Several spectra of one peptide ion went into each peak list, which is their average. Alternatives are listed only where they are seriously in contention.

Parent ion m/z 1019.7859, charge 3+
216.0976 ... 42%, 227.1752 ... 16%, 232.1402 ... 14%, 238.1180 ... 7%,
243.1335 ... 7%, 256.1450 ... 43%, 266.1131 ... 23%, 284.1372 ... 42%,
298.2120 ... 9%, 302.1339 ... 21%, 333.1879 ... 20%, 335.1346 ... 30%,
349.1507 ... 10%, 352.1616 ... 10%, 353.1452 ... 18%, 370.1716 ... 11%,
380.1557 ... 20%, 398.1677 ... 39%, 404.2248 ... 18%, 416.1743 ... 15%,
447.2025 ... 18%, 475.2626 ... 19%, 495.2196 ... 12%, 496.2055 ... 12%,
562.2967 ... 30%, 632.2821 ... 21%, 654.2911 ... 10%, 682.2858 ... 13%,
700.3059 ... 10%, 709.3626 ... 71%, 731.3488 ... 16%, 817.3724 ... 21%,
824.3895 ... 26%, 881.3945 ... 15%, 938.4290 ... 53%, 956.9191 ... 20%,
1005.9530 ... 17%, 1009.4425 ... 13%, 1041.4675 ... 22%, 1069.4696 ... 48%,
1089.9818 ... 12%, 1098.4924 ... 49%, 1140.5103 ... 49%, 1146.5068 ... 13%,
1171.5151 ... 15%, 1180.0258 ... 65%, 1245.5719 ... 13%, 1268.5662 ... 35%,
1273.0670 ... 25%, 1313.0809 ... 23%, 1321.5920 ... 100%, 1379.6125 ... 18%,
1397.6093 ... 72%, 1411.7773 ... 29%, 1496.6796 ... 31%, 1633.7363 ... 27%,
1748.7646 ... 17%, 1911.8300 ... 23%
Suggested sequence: EATNPWYNAVYDHVEQAMNDFSAATGR, probability 99%
PTMs: none
Formula: C133H189N37O45S
Cleavages seen: 23 of 26
Protein: Probable pyruvate-flavodoxin oxidoreductase (ydbK, P52647)
Protein's organism: Escherichia coli
Annotation:
y23++: 1321.5920
y13: 1397.6093
y7: 709.3626
y21++: 1180.0258
y9: 938.4290
y20++: 1098.4924
y11: 1140.5103
y10: 1069.4696
int. PW-CO: 256.1450
int. TN: 216.0976
int. PW: 284.1372
b4-H2O: 398.1677
y12: 1268.5662
y14: 1496.6796
y6: 562.2967
y15: 1633.7363
y8: 824.3895
y22++: 1273.0670
y23-NH3++: 1313.0809
y17: 1911.8300
y19++: 1041.4675
int. PWYNA: 632.2821
y15++: 817.3724
b3: 302.1339
y3: 333.1879
y5: 475.2626
y4: 404.2248
y13-H2O: 1379.6125
int. PWY: 447.2025
y18++: 1005.9530
y16: 1748.7646
int. PWYNAV: 731.3488
b4: 416.1743
y21-NH3++: 1171.5151
y2: 232.1402
b6-NH3: 682.2858
y20-NH3++: 1089.9818
b5-NH3: 496.2055
b5-H2O: 495.2196
int. YNA: 349.1507
int. DHV: 352.1616

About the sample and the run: Material from Escherichia coli was analysed. Fragmentation | HCD.